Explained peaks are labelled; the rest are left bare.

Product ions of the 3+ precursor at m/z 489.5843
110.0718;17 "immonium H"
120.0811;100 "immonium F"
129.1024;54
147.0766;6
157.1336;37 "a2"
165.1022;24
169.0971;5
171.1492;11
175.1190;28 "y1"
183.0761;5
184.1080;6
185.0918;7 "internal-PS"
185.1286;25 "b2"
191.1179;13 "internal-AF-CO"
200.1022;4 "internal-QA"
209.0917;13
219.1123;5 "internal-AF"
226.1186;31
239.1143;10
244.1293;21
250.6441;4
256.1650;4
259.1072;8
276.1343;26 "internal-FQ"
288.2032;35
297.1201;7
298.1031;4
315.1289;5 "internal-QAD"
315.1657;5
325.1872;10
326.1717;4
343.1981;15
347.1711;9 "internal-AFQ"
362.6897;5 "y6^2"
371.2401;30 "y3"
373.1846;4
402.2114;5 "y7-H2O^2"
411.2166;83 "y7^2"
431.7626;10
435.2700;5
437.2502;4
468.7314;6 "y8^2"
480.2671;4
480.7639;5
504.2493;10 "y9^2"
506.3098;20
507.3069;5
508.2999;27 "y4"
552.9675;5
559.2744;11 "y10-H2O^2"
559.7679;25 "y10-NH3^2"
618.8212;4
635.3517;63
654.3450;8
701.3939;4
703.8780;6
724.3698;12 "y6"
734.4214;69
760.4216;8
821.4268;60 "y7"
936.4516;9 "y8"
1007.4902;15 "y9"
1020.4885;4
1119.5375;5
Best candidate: LAFQADPSEHPVR
Posterior probability: 0.99
Close rivals: none
Mods: none
Chemical formula: C65H99N19O20
Theoretical neutral mass: 1465.7314 Da
Bonds covered: 8 of 12
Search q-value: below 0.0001
Protein: Helicase (FRAAL0248, Q0RU19)
Position in protein: 652-664
Observed mass: 1465.731 Da
Another precursor seems to contribute: DKVEAFIR (2+, m/z 489.28): 244.1293 [b2], 288.2032 [y2], 343.1981 [b3], 435.2700 [y3], 506.3098 [y4], 635.3517 [y5], 734.4214 [y6]

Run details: Sampled organism(s): Frankia alni ACN14a. Digestion: trypsin. Data acquired on Q Exactive.